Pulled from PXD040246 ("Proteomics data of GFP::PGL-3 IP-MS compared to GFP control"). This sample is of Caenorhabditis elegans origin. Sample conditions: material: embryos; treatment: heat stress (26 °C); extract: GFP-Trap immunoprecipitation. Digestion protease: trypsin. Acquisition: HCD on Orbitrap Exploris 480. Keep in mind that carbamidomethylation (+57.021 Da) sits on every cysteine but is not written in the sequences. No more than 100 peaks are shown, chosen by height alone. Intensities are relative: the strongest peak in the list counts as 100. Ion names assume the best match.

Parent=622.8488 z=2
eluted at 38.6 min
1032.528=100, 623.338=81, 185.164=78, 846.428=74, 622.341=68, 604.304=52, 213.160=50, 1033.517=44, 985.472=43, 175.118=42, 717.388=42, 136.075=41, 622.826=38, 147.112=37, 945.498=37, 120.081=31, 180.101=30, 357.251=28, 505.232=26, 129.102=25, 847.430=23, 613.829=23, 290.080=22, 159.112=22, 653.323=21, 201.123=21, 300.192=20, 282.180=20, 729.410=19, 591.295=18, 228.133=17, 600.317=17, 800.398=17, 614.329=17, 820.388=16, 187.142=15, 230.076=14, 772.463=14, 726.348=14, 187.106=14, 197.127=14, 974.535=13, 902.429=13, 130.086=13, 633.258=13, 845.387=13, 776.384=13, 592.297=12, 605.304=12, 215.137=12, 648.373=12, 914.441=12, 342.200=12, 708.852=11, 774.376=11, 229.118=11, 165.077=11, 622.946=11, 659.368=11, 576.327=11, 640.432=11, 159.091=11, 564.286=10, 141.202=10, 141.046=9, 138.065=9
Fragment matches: 175.118 (y1), 505.232 (y4), 604.304 (y5), 717.388 (y6), 846.428 (y7), 945.498 (y8), 1032.528 (y9), 213.160 (b2), 300.192 (b3), 282.180 (b3-H2O), 185.164 (a2), 159.112 (int(SV-CO)), 187.106 (int(SV)), 201.123 (int(LS)), 229.118 (int(VE)), 230.076 (int(ND)), 342.200 (int(VEI)), 605.304 (y5 isotope), 847.430 (y7 isotope)
Peptide matches: {"VLSVEIVTNDR": "99%"}
Chemical formula: C53H93N15O19
Matched intensity: 41%
Backbone bonds with an ion: 7 of 10
Source protein: PIP-1 (spn-4, G5EF02)
Location: 77-87
Observed mass: 1243.683 Da
Residues whose order the peaks leave open: V1-L2, T8-D10